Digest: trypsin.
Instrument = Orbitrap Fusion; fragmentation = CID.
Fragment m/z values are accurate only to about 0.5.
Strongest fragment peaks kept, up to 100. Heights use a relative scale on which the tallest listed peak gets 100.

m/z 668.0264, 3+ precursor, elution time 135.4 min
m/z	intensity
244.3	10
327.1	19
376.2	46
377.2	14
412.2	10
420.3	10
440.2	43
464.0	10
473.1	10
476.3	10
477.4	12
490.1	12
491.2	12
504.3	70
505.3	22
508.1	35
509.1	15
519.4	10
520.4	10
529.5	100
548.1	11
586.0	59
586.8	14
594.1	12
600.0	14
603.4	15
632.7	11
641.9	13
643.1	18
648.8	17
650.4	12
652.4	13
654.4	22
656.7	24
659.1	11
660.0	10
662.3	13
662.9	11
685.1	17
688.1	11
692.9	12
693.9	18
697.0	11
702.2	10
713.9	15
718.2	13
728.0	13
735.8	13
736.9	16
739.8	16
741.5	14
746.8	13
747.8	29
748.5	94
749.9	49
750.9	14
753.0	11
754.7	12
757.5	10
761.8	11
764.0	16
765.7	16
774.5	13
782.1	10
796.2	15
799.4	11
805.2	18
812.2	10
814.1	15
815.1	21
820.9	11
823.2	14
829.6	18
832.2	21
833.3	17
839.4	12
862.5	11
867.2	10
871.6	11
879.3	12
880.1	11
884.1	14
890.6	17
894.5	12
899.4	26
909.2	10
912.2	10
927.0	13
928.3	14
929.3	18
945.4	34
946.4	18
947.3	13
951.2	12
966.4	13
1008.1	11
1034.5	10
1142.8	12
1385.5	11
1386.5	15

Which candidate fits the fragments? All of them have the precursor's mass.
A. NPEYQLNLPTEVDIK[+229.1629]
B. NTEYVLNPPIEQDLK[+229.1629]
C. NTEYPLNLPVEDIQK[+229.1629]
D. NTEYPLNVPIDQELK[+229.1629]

C
Matches (b and y ions) = 5 for A, 6 for B, 13 for C and 10 for D.

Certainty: almost certain
Marked peaks:
529.5  y7^2
504.3  y2
586.0  y8^2
749.9  b13^2
376.2  y1
508.1  b4
945.4  b8
505.3  y2+i
327.1  b3-H2O
946.4  b8+i
643.1  y9^2
829.6  y12^2
509.1  b4+i
814.1  b14^2
377.2  y1+i
662.3  precursor-H2O^3
718.2  b6
894.5  y13^2
491.2  b4-NH3
490.1  b4-H2O
473.1  b8^2